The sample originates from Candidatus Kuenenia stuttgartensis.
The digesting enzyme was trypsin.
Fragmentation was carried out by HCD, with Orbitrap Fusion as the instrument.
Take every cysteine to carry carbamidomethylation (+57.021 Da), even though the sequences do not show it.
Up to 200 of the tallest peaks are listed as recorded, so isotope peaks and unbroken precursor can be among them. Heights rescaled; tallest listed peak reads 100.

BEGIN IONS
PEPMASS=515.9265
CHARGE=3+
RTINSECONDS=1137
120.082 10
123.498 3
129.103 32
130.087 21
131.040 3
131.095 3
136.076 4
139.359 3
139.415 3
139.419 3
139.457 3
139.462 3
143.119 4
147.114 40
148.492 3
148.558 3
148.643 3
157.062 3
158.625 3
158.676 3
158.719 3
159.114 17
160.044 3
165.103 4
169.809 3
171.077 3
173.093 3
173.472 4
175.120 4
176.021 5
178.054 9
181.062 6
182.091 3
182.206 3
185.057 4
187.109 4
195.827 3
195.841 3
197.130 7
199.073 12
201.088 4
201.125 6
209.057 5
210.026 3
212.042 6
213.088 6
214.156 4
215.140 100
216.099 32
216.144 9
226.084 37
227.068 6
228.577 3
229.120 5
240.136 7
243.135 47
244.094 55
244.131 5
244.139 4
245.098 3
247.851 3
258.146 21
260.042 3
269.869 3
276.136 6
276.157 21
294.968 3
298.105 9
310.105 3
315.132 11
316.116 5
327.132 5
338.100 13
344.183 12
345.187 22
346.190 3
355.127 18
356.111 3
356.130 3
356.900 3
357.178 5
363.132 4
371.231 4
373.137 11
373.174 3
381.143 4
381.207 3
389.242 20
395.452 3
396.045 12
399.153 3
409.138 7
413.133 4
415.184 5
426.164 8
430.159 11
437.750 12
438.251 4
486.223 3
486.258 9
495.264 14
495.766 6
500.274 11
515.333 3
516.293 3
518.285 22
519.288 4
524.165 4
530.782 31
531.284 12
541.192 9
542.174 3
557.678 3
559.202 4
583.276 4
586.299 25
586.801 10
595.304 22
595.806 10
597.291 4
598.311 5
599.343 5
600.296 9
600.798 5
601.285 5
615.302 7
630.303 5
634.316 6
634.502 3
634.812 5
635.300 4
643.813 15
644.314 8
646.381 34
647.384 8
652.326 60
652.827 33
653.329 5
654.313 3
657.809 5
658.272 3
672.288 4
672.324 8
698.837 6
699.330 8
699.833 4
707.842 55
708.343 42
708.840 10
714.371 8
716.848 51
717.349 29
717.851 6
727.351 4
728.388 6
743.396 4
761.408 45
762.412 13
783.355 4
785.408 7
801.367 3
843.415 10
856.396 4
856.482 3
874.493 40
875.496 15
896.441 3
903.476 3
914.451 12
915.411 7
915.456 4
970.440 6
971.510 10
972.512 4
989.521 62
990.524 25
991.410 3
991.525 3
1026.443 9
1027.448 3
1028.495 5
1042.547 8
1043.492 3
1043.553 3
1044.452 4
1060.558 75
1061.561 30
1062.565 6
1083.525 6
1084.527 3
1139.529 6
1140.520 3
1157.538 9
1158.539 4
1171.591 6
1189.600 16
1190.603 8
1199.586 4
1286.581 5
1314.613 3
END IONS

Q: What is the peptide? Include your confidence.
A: IENEADLDKELEK
Confidence in the match: 99%
Next best: -

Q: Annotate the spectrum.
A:
* 147.114 = y1
* 276.157 = y2
* 389.242 = y3
* 518.285 = y4
* 646.381 = y5
* 761.408 = y6
* 381.207 = y6²⁺
* 874.493 = y7
* 437.750 = y7²⁺
* 989.521 = y8
* 495.264 = y8²⁺
* 1060.558 = y9
* 530.782 = y9²⁺
* 1189.600 = y10
* 595.304 = y10²⁺
* 652.326 = y11²⁺
* 716.848 = y12²⁺
* 243.135 = b2
* 357.178 = b3
* 486.223 = b4
* 672.288 = b6
* 1028.495 = b9
* 1157.538 = b10
* 129.103 = y1-H2O
* 130.087 = y1-NH3
* 258.146 = y2-H2O
* 371.231 = y3-H2O
* 500.274 = y4-H2O
* 743.396 = y6-H2O
* 856.482 = y7-H2O
* 971.510 = y8-H2O
* 486.258 = y8-H2O²⁺
* 1042.547 = y9-H2O
* 1171.591 = y10-H2O
* 586.299 = y10-H2O²⁺
* 643.813 = y11-NH3²⁺
* 707.842 = y12-H2O²⁺
* 1139.529 = b10-H2O
* 215.140 = a2
* 173.093 = int. EA-CO
* 201.088 = int. EA
* 201.125 = int. DL-CO
* 216.099 = int. EN-CO
* 226.084 = int. EN-H2O
* 229.120 = int. DL
* 244.094 = int. EN
* 244.131 = int. DK
* 298.105 = int. EAD-H2O
* 315.132 = int. NEA
* 316.116 = int. EAD
* 355.127 = int. ENE-H2O
* 373.137 = int. ENE
* 373.174 = int. DKE
* 415.184 = int. ADLD
* 430.159 = int. NEAD
* 216.144 = a2 iso1
* 244.139 = b2 iso1
* 245.098 = int. EN iso1
* 356.130 = int. ENE-H2O iso1
* 438.251 = y7²⁺ iso1
* 495.766 = y8²⁺ iso1
* 519.288 = y4 iso1
* 531.284 = y9²⁺ iso1
* 586.801 = y10-H2O²⁺ iso1
* 595.806 = y10²⁺ iso1
* 644.314 = y11-NH3²⁺ iso1
* 647.384 = y5 iso1
* 652.827 = y11²⁺ iso1
* 653.329 = y11²⁺ iso2
* 708.343 = y12-H2O²⁺ iso1
* 708.840 = y12-H2O²⁺ iso2
* 717.349 = y12²⁺ iso1
* 717.851 = y12²⁺ iso2
* 762.412 = y6 iso1
* 875.496 = y7 iso1
* 972.512 = y8-H2O iso1
* 990.524 = y8 iso1
* 991.525 = y8 iso2
* 1043.553 = y9-H2O iso1
* 1061.561 = y9 iso1
* 1062.565 = y9 iso2
* 1158.539 = b10 iso1
* 1190.603 = y10 iso1